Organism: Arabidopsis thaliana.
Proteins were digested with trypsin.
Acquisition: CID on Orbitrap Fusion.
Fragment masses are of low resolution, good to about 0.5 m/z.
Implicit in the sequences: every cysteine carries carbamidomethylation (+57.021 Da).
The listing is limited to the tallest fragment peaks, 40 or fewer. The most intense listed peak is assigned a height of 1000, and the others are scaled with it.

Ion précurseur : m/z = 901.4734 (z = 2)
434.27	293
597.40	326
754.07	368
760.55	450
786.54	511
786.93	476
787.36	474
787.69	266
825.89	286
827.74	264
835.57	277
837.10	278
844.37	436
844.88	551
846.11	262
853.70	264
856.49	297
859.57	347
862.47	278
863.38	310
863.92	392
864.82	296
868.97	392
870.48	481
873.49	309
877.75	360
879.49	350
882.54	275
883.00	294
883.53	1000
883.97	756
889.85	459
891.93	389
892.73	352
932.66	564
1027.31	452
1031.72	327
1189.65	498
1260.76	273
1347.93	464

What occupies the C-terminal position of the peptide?
Lysine, K.

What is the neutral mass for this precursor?
1800.932 Da, found by subtracting 1.00728 from the m/z and multiplying the difference by 2.

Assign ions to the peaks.
434.27 y4 | 597.40 y5 | 760.55 y6 | 932.66 y8 | 1031.72 y9 | 1189.65 y11 | 1260.76 y12 | 1347.93 y13 | 870.48 b10 | 853.70 b10-NH3

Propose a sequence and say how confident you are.
LVAGNSAGTVTAYYLSSK [confident]

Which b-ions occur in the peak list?
b10.

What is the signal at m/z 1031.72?
The ion y9 gives the peak at m/z 1031.72; it corresponds to the last 9 residues (VTAYYLSSK), charge 1+.